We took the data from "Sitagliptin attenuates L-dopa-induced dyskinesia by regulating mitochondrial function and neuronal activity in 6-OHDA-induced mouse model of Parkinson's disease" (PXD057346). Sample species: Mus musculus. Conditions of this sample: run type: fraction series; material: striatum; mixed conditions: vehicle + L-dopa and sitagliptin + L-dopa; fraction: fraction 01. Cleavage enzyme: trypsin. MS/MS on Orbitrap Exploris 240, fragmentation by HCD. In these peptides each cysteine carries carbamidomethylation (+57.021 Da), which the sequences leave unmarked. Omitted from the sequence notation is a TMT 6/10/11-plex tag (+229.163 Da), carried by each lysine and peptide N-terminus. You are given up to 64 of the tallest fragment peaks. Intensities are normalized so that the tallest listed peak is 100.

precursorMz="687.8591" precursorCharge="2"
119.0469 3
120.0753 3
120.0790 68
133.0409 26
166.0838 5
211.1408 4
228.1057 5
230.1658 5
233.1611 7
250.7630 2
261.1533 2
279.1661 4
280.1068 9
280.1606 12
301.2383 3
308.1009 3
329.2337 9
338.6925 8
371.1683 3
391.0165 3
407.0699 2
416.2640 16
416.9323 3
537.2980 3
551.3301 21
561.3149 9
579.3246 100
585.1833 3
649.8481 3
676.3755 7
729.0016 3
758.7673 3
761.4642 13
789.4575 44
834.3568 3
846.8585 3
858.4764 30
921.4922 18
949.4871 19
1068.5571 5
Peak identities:
- 166.0838: y1 +F
- 279.1661: y2 +I
- 329.2337: b1 +V
- 416.2640: b2 +S
- 579.3246: b3 +Y
- 676.3755: b4 +P
- 789.4575: b5 +L
- 949.4871: b6 +C
- 261.1533: y2-H2O
- 561.3149: b3-H2O
- 301.2383: a1
- 551.3301: a3
- 761.4642: a5
- 921.4922: a6
- 211.1408: internal PL
- 280.1068: internal CF-CO
- 308.1009: internal CF
- 371.1683: internal PLC
- 120.0790: F immonium
- 133.0409: C(cam) immonium
- 230.1658: intact tag
Sequences that fit: {"VSYPLCFIF": 0.99}
Precursor mass error: -16.0 ppm | Share of listed intensity explained: 79% | Bonds covered: 8 of 8 | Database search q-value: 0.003 | Residues the ladder does not order: none